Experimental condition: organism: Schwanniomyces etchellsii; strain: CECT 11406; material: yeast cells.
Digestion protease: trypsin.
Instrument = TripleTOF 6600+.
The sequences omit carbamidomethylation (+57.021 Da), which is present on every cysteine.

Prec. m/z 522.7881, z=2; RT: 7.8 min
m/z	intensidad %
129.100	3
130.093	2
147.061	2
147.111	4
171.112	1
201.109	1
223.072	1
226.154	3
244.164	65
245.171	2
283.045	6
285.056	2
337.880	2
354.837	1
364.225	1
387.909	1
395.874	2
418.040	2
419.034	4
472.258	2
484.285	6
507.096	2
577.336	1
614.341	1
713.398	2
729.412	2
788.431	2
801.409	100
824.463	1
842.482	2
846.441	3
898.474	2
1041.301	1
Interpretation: TTDVRLDPK
Confidence: 98%
Other candidates: none
Chemical formula: C44H77N13O16
Calculated monoisotopic mass: 1043.5611 Da
Mass error: +0.5 ppm
Identified fragments:
147.11: y1 +K
244.16: y2 +P
364.23: y6++
842.48: y7 +D
472.26: y8++ +T
801.41: b7
898.47: b8 +P
129.10: y1-H2O
226.15: y2-H2O
824.46: y7-H2O
484.29: DVRL internal